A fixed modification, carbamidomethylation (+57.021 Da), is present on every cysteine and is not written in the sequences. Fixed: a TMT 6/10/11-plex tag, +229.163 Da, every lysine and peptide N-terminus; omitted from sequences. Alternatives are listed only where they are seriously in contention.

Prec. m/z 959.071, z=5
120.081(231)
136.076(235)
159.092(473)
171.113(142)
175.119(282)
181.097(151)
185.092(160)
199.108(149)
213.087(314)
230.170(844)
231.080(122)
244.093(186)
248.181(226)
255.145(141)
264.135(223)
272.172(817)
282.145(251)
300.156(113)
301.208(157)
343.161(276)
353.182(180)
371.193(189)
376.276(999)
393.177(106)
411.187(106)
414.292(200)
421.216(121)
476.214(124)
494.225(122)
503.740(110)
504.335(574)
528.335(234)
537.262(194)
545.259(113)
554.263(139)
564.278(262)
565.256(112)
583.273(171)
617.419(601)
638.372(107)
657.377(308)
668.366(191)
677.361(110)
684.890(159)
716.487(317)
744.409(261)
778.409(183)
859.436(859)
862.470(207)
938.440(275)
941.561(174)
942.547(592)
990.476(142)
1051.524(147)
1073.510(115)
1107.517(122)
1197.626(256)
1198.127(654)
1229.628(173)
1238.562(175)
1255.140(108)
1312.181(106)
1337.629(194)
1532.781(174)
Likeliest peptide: AINESDM[Oxidation]TMVPDPTTAWIDPFMKEPTLSM[Oxidation]ICTIYEPR
Posterior probability: 45%
Other candidates: AINESDM[Oxidation]TMVPDPTTAWIDPFM[Oxidation]KEPTLSMICTIYEPR (prob. 35%); AINESDMTM[Oxidation]VPDPTTAWIDPFMKEPTLSM[Oxidation]ICTIYEPR (prob. 5%); something unlisted (prob. 15%)
Positional isomers that this scan does not fully resolve.
Precursor neutral mass: 4790.319 Da
Annotated peaks under the best match:
- 120.08: Imm-F
- 136.08: Imm-Y
- 159.09: Imm-W
- 175.12: y_1
- 230.17: tag ion
- 255.15: y_2-NH3
- 272.17: y_2
- 282.15: internal PTT-H2O
- 300.16: internal PTT
- 301.21: b_1
- 371.19: internal PTTA
- 411.19: internal PDPT
- 414.29: b_2
- 528.34: b_3
- 564.28: y_4
- 583.27: internal PDPTTA
- 657.38: b_4
- 677.36: y_5
- 744.41: b_5
- 778.41: y_6
- 859.44: b_6
- 862.47: internal PFMKE
- 938.44: y_7
- 1051.52: y_8
- 1107.52: b_8
- 1197.63: y_18-CH4SO²⁺
- 1198.13: y_18-CH4SO²⁺ M+1
- 1229.63: y_18²⁺
- 1238.56: b_9
- 1337.63: b_10
- 1532.78: y_13-CH4SO

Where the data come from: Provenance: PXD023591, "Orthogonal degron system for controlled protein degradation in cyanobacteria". Species sampled: Synechococcus elongatus PCC 7942 = FACHB-805. Sample details: strain: PCC 7942; method: TMT labelling, nanoLC-MS/MS Q Exactive HF-X, HCD DDA; mixed conditions: uninduced, 2 h induced, 4 h induced degron system (3 replicates each). Protease used: trypsin.